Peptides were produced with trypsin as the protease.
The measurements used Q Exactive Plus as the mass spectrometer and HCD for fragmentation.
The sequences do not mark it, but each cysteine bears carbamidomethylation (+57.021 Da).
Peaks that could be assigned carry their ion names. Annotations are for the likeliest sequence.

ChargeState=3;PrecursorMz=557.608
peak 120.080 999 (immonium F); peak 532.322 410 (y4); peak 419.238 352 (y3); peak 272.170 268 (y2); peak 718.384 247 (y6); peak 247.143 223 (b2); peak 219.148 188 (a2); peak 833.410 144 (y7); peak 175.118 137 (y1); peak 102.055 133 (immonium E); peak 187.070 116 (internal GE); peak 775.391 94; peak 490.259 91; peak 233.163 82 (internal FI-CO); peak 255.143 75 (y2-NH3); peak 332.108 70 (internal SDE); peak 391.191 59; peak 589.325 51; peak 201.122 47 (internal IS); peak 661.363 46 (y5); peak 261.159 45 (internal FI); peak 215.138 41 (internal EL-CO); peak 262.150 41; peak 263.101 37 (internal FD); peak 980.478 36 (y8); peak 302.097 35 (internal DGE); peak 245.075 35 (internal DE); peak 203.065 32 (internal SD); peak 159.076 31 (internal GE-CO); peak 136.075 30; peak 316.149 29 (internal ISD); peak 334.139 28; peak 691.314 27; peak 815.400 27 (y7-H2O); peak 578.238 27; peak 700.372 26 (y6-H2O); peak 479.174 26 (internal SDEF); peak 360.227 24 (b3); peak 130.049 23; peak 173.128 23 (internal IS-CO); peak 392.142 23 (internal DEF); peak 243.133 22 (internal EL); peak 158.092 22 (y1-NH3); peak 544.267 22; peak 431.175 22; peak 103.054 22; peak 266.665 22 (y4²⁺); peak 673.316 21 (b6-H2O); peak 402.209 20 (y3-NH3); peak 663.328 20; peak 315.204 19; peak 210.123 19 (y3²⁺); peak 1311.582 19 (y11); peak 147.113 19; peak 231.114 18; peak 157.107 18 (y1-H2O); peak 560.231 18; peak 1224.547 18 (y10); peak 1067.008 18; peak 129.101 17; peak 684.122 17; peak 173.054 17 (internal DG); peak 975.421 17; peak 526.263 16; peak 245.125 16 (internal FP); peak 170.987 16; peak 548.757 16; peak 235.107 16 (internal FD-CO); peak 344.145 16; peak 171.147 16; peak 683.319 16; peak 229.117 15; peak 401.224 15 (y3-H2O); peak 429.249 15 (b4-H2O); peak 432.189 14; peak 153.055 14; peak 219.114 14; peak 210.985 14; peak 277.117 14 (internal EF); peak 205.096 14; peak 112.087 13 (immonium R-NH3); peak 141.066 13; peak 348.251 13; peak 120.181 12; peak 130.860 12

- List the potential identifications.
  VFISDEFDGELFPR
Conf.: very high
Other possibilities: nothing close

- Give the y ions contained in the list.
  y1, y2, y3, y4, y5, y6, y7, y8, y10 and y11.

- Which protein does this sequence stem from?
  Histidine kinase/HSP90-like ATPase domain-containing protein (AXG93_1217s1120, A0A176VSW0), residues 462 to 475; it is shared, with other genes numbering 1.

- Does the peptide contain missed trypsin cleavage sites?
  There are none.